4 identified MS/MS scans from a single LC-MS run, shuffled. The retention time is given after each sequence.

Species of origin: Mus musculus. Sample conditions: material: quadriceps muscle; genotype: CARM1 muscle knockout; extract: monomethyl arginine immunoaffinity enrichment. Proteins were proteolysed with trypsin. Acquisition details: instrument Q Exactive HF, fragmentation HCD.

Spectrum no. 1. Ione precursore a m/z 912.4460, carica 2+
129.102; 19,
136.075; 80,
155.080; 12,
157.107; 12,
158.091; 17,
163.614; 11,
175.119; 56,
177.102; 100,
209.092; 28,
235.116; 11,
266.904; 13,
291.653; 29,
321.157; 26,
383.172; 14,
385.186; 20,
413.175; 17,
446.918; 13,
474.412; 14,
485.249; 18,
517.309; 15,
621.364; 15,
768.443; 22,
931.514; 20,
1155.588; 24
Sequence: [Gln->pyro-Glu]-QPGFQQSHYFVALYR 99%
Labelled peaks:
| m/z | ion |
|---|---|
| 136.08 | immonium Y |
| 155.08 | PG internal |
| 157.11 | y1-H2O |
| 158.09 | y1-NH3 |
| 175.12 | y1 |
| 209.09 | b2 |
| 321.16 | y2-NH3 |
| 385.19 | a4 |
| 413.18 | b4 |
| 621.36 | y5 |
| 768.44 | y6 |
| 931.51 | y7 |
| 1155.59 | y9 |
Retention time: 139.4 min

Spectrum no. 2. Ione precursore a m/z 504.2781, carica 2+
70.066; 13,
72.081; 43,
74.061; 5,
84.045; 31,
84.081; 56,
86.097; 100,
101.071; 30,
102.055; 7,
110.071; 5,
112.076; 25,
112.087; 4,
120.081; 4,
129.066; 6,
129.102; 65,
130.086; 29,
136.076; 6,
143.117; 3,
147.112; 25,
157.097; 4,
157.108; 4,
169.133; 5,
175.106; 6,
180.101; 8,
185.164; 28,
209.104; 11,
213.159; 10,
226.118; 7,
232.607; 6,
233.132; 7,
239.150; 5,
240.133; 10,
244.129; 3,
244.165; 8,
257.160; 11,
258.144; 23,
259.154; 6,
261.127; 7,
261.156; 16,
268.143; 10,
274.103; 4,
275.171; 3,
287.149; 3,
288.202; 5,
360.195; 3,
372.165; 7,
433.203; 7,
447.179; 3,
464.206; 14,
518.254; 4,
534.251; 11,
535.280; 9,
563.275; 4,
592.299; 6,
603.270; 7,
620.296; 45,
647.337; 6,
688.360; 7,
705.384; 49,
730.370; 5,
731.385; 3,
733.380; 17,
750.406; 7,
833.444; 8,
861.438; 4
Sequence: RFC[Carbamidomethyl]VGLQK 99%
Labelled peaks:
| m/z | ion |
|---|---|
| 72.08 | immonium V |
| 84.05 | immonium Q-NH3 |
| 84.08 | immonium K-NH3 |
| 86.10 | immonium L/I |
| 101.07 | immonium Q |
| 112.09 | immonium R-NH3 |
| 120.08 | immonium F |
| 129.10 | y1-H2O |
| 130.09 | y1-NH3 |
| 147.11 | y1 |
| 257.16 | y2-H2O |
| 258.14 | y2-NH3 |
| 275.17 | y2 |
| 287.15 | b2-NH3 |
| 447.18 | b3-NH3 |
| 464.21 | b3 |
| 535.28 | a4 |
| 563.28 | b4 |
| 592.30 | a5 |
| 603.27 | b5-NH3 |
| 620.30 | b5 |
| 705.38 | a6 |
| 733.38 | b6 |
| 833.44 | a7 |
| 861.44 | b7 |
Retention time: 60.2 min

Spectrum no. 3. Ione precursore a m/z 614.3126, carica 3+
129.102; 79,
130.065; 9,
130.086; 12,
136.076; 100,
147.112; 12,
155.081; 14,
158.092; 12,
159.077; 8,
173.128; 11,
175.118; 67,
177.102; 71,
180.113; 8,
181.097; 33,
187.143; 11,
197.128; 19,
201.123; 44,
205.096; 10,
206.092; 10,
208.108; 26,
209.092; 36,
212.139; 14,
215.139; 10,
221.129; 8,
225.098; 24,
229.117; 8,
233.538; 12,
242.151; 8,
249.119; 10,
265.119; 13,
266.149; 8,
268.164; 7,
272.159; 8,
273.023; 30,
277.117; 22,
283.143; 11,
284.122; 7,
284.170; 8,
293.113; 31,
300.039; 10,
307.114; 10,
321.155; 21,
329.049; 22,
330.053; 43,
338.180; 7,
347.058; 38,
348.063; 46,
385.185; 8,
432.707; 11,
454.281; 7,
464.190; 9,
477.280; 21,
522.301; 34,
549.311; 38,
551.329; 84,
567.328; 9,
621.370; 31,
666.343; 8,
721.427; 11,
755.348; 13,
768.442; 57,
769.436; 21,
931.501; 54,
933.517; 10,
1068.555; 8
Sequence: QPGFQQSHYFVALYR 90%
Labelled peaks:
| m/z | ion |
|---|---|
| 136.08 | immonium Y |
| 158.09 | y1-NH3 |
| 175.12 | y1 |
| 208.11 | b2-H2O |
| 209.09 | b2-NH3 |
| 283.14 | b3 |
| 321.16 | y2-NH3 |
| 338.18 | y2 |
| 522.30 | y4 |
| 621.37 | y5 |
| 755.35 | b7-H2O |
| 768.44 | y6 |
| 931.50 | y7 |
| 1068.56 | y8 |
Retention time: 113.7 min

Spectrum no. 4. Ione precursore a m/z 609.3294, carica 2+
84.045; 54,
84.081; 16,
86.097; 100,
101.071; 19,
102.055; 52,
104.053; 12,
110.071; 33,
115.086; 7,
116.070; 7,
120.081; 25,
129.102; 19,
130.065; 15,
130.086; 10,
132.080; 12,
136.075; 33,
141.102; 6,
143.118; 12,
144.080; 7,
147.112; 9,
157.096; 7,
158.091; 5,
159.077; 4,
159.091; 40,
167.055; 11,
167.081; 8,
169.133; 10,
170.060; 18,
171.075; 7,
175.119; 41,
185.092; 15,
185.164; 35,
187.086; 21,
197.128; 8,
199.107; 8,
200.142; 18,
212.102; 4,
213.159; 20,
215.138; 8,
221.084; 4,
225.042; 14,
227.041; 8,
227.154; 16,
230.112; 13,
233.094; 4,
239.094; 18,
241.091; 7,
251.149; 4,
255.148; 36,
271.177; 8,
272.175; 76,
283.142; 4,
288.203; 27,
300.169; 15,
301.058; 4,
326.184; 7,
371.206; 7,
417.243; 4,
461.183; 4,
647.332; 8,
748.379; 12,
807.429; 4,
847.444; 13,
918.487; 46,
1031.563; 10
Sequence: WIAVTTEEIR 99%
Labelled peaks:
| m/z | ion |
|---|---|
| 84.05 | immonium E-H2O |
| 86.10 | immonium L/I |
| 102.06 | immonium E |
| 158.09 | y1-NH3 |
| 159.09 | immonium W |
| 175.12 | y1 |
| 271.18 | y2-NH3 |
| 272.18 | a2 |
| 288.20 | y2 |
| 300.17 | b2 |
| 371.21 | b3 |
| 417.24 | y3 |
| 461.18 | TTEE internal |
| 647.33 | y5 |
| 748.38 | y6 |
| 847.44 | y7 |
| 918.49 | y8 |
| 1031.56 | y9 |
Retention time: 106.1 min